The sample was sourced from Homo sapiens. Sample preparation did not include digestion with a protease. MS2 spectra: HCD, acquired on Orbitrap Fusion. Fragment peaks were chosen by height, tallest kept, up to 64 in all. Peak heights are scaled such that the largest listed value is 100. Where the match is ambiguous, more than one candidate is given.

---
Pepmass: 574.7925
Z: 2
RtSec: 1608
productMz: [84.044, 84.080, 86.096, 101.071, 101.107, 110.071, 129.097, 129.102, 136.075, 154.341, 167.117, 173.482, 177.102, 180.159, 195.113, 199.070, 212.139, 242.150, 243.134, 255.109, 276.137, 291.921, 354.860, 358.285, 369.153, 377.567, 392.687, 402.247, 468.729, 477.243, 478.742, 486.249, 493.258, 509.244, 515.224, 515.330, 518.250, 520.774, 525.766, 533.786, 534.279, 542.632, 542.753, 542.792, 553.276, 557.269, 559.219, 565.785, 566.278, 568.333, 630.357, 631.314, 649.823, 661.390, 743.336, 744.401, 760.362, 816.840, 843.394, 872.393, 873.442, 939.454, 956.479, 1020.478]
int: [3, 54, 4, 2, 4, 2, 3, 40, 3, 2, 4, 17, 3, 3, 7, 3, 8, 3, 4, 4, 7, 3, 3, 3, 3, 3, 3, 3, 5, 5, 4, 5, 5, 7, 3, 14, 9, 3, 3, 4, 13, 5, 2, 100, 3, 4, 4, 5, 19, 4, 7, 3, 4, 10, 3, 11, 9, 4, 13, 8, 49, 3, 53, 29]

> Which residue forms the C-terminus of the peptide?
The residue is leucine or isoleucine (L/I).

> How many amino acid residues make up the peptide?
9 amino acid residues.

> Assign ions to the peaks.
immonium E-H2O (84.044) | immonium K-NH3 (84.080) | immonium L/I (86.096) | immonium Q (101.071) | a1 (101.107) | b2-CH4SO (212.139) | y2-H2O (242.150) | y2-NH3 (243.134) | b2 (276.137) | b8++ (509.244) | internal-ENDR (515.224) | y4 (515.330) | parent-CH4SO++ (542.792) | parent-H2O++ (565.785) | parent-NH3++ (566.278) | y5 (630.357) | y6 (744.401) | b7-NH3 (872.393) | y7 (873.442) | y8-CH4SO (956.479) | y8 (1020.478)

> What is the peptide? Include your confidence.
KM(ox)ENDRVQL
Probability correct: 99%

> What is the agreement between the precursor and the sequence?
Theoretical m/z 574.7901; mass error +4.3 ppm.

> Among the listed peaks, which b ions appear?
b2 and b8.

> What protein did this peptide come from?
Guanylate-binding protein 1 (GBP1, P32455), residues 534 to 542.